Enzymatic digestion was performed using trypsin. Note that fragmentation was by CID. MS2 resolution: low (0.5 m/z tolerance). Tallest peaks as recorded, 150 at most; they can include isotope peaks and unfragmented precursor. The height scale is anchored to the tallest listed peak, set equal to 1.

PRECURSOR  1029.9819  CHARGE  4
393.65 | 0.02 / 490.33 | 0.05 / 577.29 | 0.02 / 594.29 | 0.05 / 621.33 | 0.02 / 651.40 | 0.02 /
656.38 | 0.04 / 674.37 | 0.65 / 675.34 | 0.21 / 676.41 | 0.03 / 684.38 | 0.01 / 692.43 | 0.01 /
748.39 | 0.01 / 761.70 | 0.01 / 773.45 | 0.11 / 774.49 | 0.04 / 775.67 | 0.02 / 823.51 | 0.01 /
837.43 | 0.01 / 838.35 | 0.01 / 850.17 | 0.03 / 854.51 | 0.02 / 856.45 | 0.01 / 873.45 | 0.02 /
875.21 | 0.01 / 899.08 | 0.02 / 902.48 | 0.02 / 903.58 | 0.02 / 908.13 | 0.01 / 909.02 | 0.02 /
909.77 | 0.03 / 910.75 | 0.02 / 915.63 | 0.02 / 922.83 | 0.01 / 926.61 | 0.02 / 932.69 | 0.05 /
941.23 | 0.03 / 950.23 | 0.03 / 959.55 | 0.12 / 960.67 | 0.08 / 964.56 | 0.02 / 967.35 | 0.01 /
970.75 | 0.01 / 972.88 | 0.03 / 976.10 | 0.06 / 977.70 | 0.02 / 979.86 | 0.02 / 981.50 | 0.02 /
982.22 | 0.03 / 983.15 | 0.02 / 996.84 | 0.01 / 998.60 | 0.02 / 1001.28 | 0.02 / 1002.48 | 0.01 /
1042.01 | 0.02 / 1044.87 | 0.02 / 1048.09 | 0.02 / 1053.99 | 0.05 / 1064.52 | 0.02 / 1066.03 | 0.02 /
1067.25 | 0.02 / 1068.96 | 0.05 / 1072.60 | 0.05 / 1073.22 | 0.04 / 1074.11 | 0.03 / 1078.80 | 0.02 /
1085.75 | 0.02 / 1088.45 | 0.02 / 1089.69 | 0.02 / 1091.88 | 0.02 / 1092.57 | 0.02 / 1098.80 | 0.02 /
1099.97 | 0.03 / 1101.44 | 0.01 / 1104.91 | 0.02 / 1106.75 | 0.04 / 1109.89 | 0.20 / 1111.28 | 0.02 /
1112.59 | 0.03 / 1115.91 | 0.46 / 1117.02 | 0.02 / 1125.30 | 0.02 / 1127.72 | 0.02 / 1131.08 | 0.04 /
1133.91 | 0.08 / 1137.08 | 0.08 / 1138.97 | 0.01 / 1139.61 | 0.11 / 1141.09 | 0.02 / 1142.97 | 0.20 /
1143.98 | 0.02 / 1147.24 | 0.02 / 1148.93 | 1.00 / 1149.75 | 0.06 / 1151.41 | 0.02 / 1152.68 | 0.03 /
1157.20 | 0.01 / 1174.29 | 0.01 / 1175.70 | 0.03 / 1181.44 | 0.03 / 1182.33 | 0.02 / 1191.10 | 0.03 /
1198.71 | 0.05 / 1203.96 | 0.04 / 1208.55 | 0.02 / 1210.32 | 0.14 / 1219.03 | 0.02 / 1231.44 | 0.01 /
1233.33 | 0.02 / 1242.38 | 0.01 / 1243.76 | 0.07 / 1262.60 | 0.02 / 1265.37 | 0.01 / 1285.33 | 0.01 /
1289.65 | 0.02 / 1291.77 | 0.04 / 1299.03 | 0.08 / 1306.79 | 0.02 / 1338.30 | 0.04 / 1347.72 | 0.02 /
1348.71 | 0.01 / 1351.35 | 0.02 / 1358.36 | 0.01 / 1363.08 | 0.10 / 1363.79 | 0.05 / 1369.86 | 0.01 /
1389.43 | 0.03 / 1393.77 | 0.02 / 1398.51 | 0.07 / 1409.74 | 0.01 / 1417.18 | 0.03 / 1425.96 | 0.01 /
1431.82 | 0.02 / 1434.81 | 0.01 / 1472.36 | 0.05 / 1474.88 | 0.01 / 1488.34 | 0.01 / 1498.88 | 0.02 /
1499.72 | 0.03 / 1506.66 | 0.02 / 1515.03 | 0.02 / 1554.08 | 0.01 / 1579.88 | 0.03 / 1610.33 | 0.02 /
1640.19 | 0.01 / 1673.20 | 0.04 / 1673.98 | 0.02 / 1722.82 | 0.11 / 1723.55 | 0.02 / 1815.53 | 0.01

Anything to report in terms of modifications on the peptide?
Yes, this peptide has oxidation on M28.

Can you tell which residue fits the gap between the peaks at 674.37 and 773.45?
Observed difference: 99.08. Matching residue: valine (V). Residue mass: 99.07.

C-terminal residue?
Arginine, R.

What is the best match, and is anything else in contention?
LSHSPQPPNLGDPVEHLSETSGDSLEAM[+15.9949]SEGEVPSPFAR, probability 0.98

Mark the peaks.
{"490.33": "y4", "577.29": "y5", "656.38": "y6-H2O", "674.37": "y6", "675.34": "y6+i", "773.45": "y7", "774.49": "y7+i", "902.48": "y8", "903.58": "y8+i", "959.55": "y9", "960.67": "y9+i", "1042.01": "y20^2", "1106.75": "y21^2", "1109.89": "b32-H2O^3 or b32-NH3^3", "1115.91": "b32^3", "1142.97": "b33-NH3^3 or b33-H2O^3", "1148.93": "b33^3", "1175.70": "y11", "1210.32": "b35^3", "1243.76": "b12", "1363.08": "b26^2", "1579.88": "b30^2", "1722.82": "y16"}

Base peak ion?
m/z 1148.93 is identified as b33^3, representing the first 33 residues (LSHSPQPPNLGDPVEHLSETSGDSLEAMSEGEV), charge 3+.

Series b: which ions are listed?
b12, b26, b30, b32, b33 and b35.

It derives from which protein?
Sickle tail protein (Skt, A2AQ25, Mus musculus), residues 124 to 162 (shared; other genes: 1).